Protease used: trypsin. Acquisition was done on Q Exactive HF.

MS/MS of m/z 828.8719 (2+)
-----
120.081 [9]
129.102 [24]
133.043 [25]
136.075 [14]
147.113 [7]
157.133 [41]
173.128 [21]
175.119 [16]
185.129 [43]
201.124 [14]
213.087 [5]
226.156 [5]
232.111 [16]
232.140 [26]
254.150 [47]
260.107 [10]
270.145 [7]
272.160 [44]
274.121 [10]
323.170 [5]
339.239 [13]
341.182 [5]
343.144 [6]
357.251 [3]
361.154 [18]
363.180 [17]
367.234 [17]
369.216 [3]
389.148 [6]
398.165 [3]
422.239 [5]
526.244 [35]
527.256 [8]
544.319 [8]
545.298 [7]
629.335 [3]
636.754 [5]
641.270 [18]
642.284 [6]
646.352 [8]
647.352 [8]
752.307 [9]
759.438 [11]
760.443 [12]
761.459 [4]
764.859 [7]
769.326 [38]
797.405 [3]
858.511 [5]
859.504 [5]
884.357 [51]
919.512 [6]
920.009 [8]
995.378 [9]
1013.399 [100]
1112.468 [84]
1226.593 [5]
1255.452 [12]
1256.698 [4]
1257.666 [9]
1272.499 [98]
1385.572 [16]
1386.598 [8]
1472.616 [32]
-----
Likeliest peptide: AVTLC(cam)VEDQDYMGR
Probability: 99%
Modified residues: carbamidomethylation on C5 | Calculated mass: 1655.7283 Da | Explained intensity: 65% | Bond coverage: 11 of 13 | Observed mass: 1655.729 Da | Stretches of unproven order: A1-T3
What each peak is: 1013.399 (y8), 1272.499 (y10), 1112.468 (y9), 884.357 (y7), 254.150 (b3-H2O), 272.160 (b3), 769.326 (y6), 526.244 (y4), 232.140 (y2), 133.043 (Imm-C(cam)), 173.128 (internal VT-CO), 641.270 (y5), 367.234 (b4-H2O), 363.180 (y3), 232.111 (internal C(cam)V-CO), 175.119 (y1), 1385.572 (y11), 136.075 (Imm-Y), 201.124 (internal VT), 274.121 (internal LC(cam)), 260.107 (internal C(cam)V), 752.307 (y6-NH3), 389.148 (internal C(cam)VE), 636.754 (y10++)